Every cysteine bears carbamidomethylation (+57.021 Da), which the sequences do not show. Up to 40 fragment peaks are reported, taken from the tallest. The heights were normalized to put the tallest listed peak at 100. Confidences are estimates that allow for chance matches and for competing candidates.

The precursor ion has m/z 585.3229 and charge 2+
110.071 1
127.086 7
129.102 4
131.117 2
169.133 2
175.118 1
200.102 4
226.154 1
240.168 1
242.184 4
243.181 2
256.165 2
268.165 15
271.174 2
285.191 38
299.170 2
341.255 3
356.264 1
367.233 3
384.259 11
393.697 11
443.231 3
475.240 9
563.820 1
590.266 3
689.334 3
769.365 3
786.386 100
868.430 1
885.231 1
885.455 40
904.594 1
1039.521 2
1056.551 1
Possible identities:
1. IK(carb)VPVDWNR (prob. 0.90)
PTMs: carbamylation on K2
Chemical formula: C53H84N16O14
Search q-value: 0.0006
Protein: Plastin-2 (LCP1, P13796)
Observed mass: 1168.631 Da
Peak labels: [(175.118, "y1"), (243.181, "K(carb)V-CO internal"), (268.165, "b2-NH3"), (271.174, "K(carb)V internal"), (285.191, "b2"), (356.264, "a3"), (367.233, "b3-NH3"), (384.259, "b3"), (393.697, "y6++"), (443.231, "y7++"), (475.240, "y3"), (590.266, "y4"), (689.334, "y5"), (769.365, "y6-NH3"), (786.386, "y6"), (868.430, "y7-NH3"), (885.455, "y7"), (1039.521, "y8-NH3"), (1056.551, "y8")]

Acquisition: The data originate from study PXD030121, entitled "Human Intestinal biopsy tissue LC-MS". The sample originates from Homo sapiens. The sample: material: colon biopsy tissue; clinical group: severe ulcerative colitis; treatment: none (no infliximab history). The proteins had been digested by trypsin. Instrument: Orbitrap Exploris 480; fragmentation: HCD.